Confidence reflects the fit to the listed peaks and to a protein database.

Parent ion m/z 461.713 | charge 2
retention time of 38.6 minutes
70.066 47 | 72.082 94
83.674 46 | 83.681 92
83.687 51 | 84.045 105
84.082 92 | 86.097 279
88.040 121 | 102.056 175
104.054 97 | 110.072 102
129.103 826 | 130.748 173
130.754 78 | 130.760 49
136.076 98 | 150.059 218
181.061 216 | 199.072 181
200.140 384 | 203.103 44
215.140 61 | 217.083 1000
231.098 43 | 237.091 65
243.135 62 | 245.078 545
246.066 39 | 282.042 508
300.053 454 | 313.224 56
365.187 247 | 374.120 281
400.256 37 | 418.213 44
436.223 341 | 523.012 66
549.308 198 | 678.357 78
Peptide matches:
- DEELAKSM | almost certain
Mods: none | Elemental formula: C37H63N9O16S | Calculated mass: 921.4113 Da | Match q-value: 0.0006 | Protein: OTU domain-containing protein 1 (OTUD1, Q5VV17) | Species: Homo sapiens | Neutral mass: 921.411 Da | Stretches of unproven order: D1-E2
Peaks accounted for:
70.066 47 <n/a> | 72.082 94 <n/a>
83.674 46 <n/a> | 83.681 92 <n/a>
83.687 51 <n/a> | 84.045 105 <immonium E-H2O>
84.082 92 <immonium K-NH3> | 86.097 279 <immonium L/I>
88.040 121 <a1> | 102.056 175 <immonium E>
104.054 97 <immonium M> | 110.072 102 <n/a>
129.103 826 <n/a> | 130.748 173 <n/a>
130.754 78 <n/a> | 130.760 49 <n/a>
136.076 98 <n/a> | 150.059 218 <y1>
181.061 216 <n/a> | 199.072 181 <n/a>
200.140 384 <internal AK> | 203.103 44 <n/a>
215.140 61 <internal EL-CO> | 217.083 1000 <a2>
231.098 43 <n/a> | 237.091 65 <y2>
243.135 62 <internal EL> | 245.078 545 <b2>
246.066 39 <n/a> | 282.042 508 <n/a>
300.053 454 <n/a> | 313.224 56 <internal LAK>
365.187 247 <y3> | 374.120 281 <b3>
400.256 37 <internal LAKS> | 418.213 44 <y4-H2O>
436.223 341 <y4> | 523.012 66 <n/a>
549.308 198 <y5> | 678.357 78 <y6>

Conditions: The biological material was derived from Homo sapiens. Experimental condition: material: lung tumor tissue; clinical group: non-small cell lung carcinoma; extract: MHC class I immunoprecipitation (W6/32), eluted peptides. The analysis was done without digesting the sample with a protease. Measurements were performed with orbitrap as the instrument.